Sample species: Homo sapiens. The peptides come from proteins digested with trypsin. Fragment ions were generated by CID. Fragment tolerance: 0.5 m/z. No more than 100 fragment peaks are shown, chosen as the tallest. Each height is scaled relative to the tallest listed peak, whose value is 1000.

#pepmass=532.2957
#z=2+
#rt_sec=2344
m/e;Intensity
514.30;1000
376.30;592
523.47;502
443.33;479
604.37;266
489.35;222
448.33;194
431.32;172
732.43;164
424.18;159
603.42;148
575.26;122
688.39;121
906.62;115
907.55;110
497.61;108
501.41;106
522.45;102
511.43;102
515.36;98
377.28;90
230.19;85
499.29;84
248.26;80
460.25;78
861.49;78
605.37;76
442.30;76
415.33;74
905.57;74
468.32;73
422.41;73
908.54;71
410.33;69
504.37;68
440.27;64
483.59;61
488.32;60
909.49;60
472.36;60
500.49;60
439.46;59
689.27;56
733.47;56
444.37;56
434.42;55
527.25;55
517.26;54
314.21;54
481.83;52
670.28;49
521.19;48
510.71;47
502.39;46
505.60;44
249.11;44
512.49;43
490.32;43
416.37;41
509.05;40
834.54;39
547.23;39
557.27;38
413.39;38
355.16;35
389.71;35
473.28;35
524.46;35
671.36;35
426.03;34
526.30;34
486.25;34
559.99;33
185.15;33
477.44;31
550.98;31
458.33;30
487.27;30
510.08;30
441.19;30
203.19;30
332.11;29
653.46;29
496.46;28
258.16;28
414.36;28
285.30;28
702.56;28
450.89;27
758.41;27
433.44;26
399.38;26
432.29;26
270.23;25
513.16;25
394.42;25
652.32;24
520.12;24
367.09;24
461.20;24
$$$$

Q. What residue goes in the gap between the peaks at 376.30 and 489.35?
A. The gap equals 113.05 and corresponds to leucine or isoleucine (L/I), which has a residue mass of 113.08.

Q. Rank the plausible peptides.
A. TTEQDLK[+229.1629]
Match confidence: firm
Also possible: none

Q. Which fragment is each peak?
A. {"185.15": "b2-H2O", "203.19": "b2", "314.21": "b3-H2O", "332.11": "b3", "376.30": "y1", "377.28": "y1 iso1", "431.32": "y5(2+)", "442.30": "b4-H2O", "460.25": "b4", "461.20": "b4 iso1", "472.36": "y2-NH3", "489.35": "y2", "490.32": "y2 iso1", "523.47": "precursor-H2O(2+)", "557.27": "b5-H2O", "575.26": "b5", "604.37": "y3", "605.37": "y3 iso1", "670.28": "b6-H2O", "688.39": "b6", "689.27": "b6 iso1", "732.43": "y4", "733.47": "y4 iso1", "861.49": "y5"}

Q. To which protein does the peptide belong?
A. TAR DNA-binding protein 43 (TARDBP, Q13148), residues 115 to 121.

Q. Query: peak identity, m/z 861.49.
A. The peak at m/z 861.49 is assigned to y5, which represents the last 5 residues (EQDLK), charge 1+.

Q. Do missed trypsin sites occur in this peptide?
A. Missed cleavages: none.

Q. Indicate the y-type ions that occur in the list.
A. y1, y2, y3, y4 and y5.